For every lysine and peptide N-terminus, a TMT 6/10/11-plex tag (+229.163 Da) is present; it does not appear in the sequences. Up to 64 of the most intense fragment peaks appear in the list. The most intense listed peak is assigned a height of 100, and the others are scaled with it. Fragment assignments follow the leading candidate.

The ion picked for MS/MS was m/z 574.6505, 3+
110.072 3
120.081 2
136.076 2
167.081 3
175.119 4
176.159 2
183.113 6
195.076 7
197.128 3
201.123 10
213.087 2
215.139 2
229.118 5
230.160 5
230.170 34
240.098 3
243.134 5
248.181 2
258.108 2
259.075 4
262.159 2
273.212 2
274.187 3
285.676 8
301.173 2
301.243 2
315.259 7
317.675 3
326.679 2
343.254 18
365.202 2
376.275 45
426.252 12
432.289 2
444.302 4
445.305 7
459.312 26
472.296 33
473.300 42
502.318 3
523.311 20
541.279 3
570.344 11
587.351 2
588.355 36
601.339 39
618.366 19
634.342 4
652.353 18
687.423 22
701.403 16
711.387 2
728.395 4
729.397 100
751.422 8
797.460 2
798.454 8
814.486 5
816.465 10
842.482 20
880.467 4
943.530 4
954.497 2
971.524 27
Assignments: 376.275 -> y1 +K, 523.311 -> y2 +M[Oxidation], 262.159 -> y2(2+), 652.353 -> y3 +E, 326.679 -> y3(2+), 751.422 -> y4 +V, 880.467 -> y5 +E, 343.254 -> b1 +I, 472.296 -> b2 +E, 601.339 -> b3 +E, 729.397 -> b4 +Q, 842.482 -> b5 +I, 971.524 -> b6 +E, 459.312 -> y2-CH4SO, 230.160 -> y2-CH4SO(2+), 588.355 -> y3-CH4SO, 634.342 -> y3-H2O, 317.675 -> y3-H2O(2+), 687.423 -> y4-CH4SO, 816.465 -> y5-CH4SO, 711.387 -> b4-H2O, 954.497 -> b6-NH3, 315.259 -> a1, 444.302 -> a2, 701.403 -> a4, 814.486 -> a5, 943.530 -> a6, 201.123 -> internal EV-CO, 215.139 -> internal IE-CO, 229.118 -> internal EV, 240.098 -> internal EQ-H2O, 243.134 -> internal IE, 258.108 -> internal EQ, 230.170 -> intact tag
Best match: IEEQIEVEM[Oxidation]K - secure, 99%
Modified residues: oxidation on M9
Precursor error: -1.5 ppm
Explained intensity: 76%
Backbone bonds with an ion: 9 of 9
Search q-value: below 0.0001
Protein: Titin (TTN, A0A5F5PKC5)
Species: Equus caballus
Order not fixed by the main ion series: none

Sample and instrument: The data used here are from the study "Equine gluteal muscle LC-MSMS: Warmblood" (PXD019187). Origin (species): Equus caballus. The sample: strain: Warmblood; material: gluteus medius muscle; mixed groups: myofibrillar myopathy and control horses in one TMT10 set; extract: RIPA buffer protein extract, tryptic peptides. Proteolysis: trypsin. MS used: Q Exactive HF.